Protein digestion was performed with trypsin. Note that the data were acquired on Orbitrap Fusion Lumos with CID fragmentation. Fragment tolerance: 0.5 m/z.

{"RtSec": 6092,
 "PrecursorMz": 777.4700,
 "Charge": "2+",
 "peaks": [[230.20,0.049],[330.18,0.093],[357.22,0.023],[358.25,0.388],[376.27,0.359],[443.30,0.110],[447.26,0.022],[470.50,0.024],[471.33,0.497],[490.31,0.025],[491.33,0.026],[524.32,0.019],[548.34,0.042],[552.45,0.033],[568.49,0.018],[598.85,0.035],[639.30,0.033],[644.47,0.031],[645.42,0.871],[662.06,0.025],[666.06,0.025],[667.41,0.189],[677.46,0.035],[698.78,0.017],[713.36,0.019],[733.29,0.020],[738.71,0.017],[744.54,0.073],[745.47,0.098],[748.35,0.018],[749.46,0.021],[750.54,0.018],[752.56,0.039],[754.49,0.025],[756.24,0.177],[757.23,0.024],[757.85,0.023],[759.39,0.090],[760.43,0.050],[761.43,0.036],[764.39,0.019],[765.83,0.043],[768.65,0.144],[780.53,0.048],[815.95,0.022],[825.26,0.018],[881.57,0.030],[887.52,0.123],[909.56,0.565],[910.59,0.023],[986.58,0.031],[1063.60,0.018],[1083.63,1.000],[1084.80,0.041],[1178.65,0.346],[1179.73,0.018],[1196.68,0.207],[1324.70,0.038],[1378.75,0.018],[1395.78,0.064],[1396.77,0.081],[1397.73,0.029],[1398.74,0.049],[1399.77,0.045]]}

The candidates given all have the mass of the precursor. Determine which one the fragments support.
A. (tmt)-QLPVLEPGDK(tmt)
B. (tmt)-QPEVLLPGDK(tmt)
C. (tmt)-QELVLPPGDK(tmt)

Choice A, (tmt)-QLPVLEPGDK(tmt).

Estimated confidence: secure
Peak assignments:
1083.63 y8
645.42 y4
909.56 b6
471.33 b2
358.25 b1
376.27 y1
1178.65 b9
1196.68 y9
667.41 b4
768.65 precursor-H2O++
887.52 y6
443.30 a2
330.18 a1
780.53 b5
548.34 y3
1084.80 y8 isotope
752.56 a5
598.85 y9++
986.58 y7
881.57 a6
491.33 y2
910.59 b6 isotope
1063.60 b8